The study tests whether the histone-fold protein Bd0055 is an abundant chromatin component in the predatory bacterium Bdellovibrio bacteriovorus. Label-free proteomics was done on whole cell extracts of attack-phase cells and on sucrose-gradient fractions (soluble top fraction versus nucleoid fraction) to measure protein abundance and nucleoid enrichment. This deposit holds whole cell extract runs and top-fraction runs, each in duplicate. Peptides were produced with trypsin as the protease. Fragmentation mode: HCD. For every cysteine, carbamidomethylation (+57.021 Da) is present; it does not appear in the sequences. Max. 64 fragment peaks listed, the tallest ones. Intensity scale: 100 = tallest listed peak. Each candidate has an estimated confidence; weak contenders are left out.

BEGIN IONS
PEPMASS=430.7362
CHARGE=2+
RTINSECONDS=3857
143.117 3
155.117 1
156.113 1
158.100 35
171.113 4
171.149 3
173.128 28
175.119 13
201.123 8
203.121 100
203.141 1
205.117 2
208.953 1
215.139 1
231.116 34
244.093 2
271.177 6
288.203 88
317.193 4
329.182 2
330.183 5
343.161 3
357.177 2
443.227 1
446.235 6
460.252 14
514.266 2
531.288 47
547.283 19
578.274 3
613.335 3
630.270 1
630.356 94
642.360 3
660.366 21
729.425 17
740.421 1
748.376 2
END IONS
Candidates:
- MVVAGDLR (prob. 99%)
Mods: none | Molecular formula: C36H65N11O11S | Bond coverage: 6 of 7 | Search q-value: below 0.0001 | Residues the ladder does not order: G5-D6
Assigned peaks:
* 203.121 = a2
* 630.356 = y6
* 288.203 = y2
* 531.288 = y5
* 231.116 = b2
* 729.425 = y7
* 460.252 = y4
* 175.119 = y1
* 271.177 = y2-NH3
* 330.183 = b3
* 171.113 = internal VA
* 143.117 = internal VA-CO
* 613.335 = y6-NH3
* 343.161 = internal VAGD
* 514.266 = y5-NH3
* 357.177 = internal AGDL
* 244.093 = internal AGD
* 443.227 = y4-NH3
Another precursor seems to contribute: SLLTEAAR, charge 2, m/z 430.75; its peaks: b2 201.123, y3 317.193, y4 446.235, y5 547.283, y6 660.366